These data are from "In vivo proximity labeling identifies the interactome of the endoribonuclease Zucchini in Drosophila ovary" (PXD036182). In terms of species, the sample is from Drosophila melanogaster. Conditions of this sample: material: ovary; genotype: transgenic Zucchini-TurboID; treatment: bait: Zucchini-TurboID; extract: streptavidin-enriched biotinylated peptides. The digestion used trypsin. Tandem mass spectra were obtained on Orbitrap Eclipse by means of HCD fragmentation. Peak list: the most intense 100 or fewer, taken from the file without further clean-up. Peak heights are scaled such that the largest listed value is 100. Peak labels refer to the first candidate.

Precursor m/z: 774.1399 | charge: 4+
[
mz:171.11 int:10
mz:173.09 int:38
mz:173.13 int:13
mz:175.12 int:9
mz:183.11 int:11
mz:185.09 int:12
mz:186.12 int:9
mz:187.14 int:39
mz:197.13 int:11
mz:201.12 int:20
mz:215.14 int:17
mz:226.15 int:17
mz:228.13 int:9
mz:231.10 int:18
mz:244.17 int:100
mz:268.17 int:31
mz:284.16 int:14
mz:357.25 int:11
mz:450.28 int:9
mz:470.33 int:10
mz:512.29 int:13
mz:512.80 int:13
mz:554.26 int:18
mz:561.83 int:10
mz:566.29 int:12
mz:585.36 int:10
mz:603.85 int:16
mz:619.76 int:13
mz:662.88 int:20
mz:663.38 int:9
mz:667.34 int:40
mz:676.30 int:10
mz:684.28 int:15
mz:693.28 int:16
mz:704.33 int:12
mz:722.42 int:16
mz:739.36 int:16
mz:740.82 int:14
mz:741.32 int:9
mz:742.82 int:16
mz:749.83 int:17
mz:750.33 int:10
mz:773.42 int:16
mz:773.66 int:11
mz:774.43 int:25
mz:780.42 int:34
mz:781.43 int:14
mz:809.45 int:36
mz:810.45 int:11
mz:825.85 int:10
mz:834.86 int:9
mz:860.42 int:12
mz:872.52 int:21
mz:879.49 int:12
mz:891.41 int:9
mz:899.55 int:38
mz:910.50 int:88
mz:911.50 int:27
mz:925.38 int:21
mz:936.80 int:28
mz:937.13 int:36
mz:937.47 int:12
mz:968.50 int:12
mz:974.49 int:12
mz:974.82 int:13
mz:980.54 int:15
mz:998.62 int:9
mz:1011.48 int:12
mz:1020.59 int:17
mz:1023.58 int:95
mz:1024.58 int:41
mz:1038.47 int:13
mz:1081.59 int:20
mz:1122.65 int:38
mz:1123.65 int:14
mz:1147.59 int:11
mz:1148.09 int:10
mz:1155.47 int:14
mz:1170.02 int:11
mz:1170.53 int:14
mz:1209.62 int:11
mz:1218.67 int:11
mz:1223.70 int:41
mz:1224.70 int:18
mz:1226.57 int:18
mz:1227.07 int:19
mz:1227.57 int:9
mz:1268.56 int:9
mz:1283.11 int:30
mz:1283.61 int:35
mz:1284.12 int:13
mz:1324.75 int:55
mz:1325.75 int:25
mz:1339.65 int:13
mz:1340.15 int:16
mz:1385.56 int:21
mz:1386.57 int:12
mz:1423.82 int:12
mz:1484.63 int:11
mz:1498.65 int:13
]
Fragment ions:
244.17,y2 +PK
357.25,y3 +L
470.33,y4 +L
585.36,y5 +D
722.42,y6 +H
809.45,y7 +S
910.50,y8 +T
1023.58,y9 +I
512.29,y9²⁺
1122.65,y10 +V
561.83,y10²⁺
1223.70,y11 +T
1324.75,y12 +T
662.88,y12²⁺
1423.82,y13 +V
1147.59,y20²⁺
936.80,y26³⁺
974.49,y27³⁺ +L
173.09,b2 +AT
226.15,y2-H2O
268.17,b3-H2O
171.11,internal LG
173.13,internal VT-CO
183.11,internal VT-H2O
187.14,internal TL-CO
197.13,internal TL-H2O
201.12,internal VT
215.14,internal TL
228.13,internal GVA
231.10,internal TE
512.80,y9²⁺ M+1
663.38,y12²⁺ M+1
810.45,y7 M+1
911.50,y8 M+1
937.13,y26³⁺ M+1
937.47,y26³⁺ M+2
974.82,y27³⁺ M+1
1024.58,y9 M+1
1123.65,y10 M+1
1148.09,y20²⁺ M+1
1224.70,y11 M+1
1325.75,y12 M+1
Likeliest peptide: ATLGDDGVAHC[Carbamidomethyl]ITETEVTTVITSHDLLPK (confidence 99%)
Monoisotopic mass: 3092.5336 Da | Precursor mass error: -1.0 ppm | Explained intensity: 54% | Backbone bonds with an ion: 15 of 28 | Measured neutral mass: 3092.530 Da | Order not fixed by the main ion series: A1-T2, G4-A9, H10-E16, P28-K29